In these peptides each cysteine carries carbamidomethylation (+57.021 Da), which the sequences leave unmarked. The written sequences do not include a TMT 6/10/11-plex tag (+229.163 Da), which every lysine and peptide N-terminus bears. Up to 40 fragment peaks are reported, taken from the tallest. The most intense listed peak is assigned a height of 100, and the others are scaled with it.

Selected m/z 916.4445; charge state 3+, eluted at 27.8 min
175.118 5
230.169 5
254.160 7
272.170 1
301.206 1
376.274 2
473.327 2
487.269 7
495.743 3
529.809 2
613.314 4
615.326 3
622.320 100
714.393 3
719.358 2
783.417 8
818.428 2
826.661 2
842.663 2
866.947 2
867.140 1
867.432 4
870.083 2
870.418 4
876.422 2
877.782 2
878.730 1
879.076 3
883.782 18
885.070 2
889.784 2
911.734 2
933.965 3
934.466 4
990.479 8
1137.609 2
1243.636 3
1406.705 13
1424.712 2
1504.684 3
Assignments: y1 +R at 175.118; y10 at 990.479; y10++ at 495.743; y12 +PR at 1243.636; y12++ at 622.320; y19++ at 933.965; b1 +A at 301.206; b3 +AD at 487.269; b4 +Q at 615.326; b5 +V at 714.393; b13 at 1504.684; y12-H2O++ at 613.314; b6-H3PO4 at 783.417; b10-H3PO4 at 1137.609; b13-H3PO4 at 1406.705; b15-H2O++ at 870.418; precursor-H3PO4+++ at 883.782; int PR at 254.160; tag ion at 230.169; y19++ isotope at 934.466
Interpretation: AADQVS(+79.97)PLGSPGDPRPPVSSSSSSR
Probability correct: 85%
Other possibilities: other (prob. 15%)
Chemical formula: C108[13C]4H185N33[15N]O44P
Theoretical neutral mass: 2746.3126 Da
Error: -0.3 ppm
Intensity explained: 84%
Bond coverage: 8 of 24
Protein: TOM1-like protein 2 (tom1l2a, E7FC90)
Location: 469-493
Measured neutral mass: 2746.312 Da
Order not fixed by the main ion series: A2-D3, P7-D13, P14-R15, P16-S24

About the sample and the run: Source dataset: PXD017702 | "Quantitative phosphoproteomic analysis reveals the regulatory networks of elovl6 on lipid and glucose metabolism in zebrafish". The analysed material came from Danio rerio. The sample: material: liver; extract: IMAC phosphopeptide enrichment; tmt mix: wild type and elovl6 knockout livers. The protease here was trypsin. These are HCD spectra acquired on Q Exactive Plus.